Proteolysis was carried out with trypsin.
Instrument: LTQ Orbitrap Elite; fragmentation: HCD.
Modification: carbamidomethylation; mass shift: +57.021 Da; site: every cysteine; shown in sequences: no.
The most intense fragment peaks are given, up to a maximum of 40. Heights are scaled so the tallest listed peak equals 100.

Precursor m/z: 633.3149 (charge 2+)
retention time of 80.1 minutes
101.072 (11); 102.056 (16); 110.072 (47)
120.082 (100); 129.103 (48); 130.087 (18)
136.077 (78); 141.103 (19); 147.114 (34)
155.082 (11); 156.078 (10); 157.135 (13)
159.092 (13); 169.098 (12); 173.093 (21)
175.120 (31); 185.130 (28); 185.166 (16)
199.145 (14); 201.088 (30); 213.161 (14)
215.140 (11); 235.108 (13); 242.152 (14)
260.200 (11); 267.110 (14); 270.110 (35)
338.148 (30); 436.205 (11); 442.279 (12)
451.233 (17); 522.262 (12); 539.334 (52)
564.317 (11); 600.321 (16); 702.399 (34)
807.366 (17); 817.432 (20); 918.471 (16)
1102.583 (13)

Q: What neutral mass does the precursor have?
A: It comes to 1264.615 Da, via (m/z − 1.00728) × 2.

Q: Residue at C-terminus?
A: That is arginine (R).

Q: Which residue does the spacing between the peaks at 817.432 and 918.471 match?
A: They sit 101.039 apart, and that matches threonine (T) (residue mass 101.048).

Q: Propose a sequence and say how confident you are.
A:
  EAFTDYPPLGR - 0.99

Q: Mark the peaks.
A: 102.056 is a1 | 120.082 is immonium F | 136.077 is immonium Y | 173.093 is a2 | 175.120 is y1 | 201.088 is b2 | 442.279 is y4 | 539.334 is y5 | 702.399 is y6 | 817.432 is y7 | 918.471 is y8

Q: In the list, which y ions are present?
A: y1, y4, y5, y6, y7 and y8.

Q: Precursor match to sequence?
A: With a calculated m/z of 633.3117, the error comes to +5.1 ppm.

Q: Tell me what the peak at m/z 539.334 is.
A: The identity of the m/z 539.334 peak is y5: the last 5 residues (PPLGR), charge 1+.

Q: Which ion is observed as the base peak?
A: At m/z 120.082 the ion is immonium F, which denotes the immonium ion of phenylalanine.